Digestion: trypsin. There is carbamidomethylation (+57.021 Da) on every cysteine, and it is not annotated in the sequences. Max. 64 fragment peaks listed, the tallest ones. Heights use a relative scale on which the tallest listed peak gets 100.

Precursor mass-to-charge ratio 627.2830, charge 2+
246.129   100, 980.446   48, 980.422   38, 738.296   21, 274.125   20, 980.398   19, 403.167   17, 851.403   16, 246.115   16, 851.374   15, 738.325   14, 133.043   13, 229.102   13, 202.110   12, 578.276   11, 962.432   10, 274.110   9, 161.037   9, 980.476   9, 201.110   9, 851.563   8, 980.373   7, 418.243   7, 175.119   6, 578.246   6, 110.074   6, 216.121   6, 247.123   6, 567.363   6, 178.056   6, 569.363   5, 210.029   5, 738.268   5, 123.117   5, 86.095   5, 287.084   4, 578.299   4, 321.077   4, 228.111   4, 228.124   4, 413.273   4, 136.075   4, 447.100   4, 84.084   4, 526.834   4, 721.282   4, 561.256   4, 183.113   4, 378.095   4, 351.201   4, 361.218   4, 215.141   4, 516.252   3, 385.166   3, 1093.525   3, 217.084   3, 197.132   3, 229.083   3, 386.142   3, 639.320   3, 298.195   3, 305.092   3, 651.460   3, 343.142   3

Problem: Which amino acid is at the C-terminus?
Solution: Arginine, R.

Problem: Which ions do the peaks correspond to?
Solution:
mz,ion
175.119,y1
361.218,y3
418.243,y4
578.276,y5
738.296,y6
851.374,y7
980.422,y8
1093.525,y9
274.125,b2
403.167,b3
516.252,b4
980.373,b8
561.256,y5-NH3
721.282,y6-NH3
962.432,y8-H2O
385.166,b3-H2O
133.043,a1
246.129,a2
287.084,internal CGS-H2O
305.092,internal CGS
378.095,internal CCG
86.095,L/I immonium

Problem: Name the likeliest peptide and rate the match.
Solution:
- CIELCCGSVR (0.99)

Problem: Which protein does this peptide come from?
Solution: Sodium/potassium-transporting ATPase subunit alpha-1 (atp1a1, Q92123), residues 461 to 470; the same sequence is also encoded elsewhere (other genes: 4).

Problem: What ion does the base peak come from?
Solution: The peak at m/z 246.129 is a2: the first 2 residues (CI), charge 1+, minus CO.

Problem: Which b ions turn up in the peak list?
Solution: b2, b3, b4 and b8.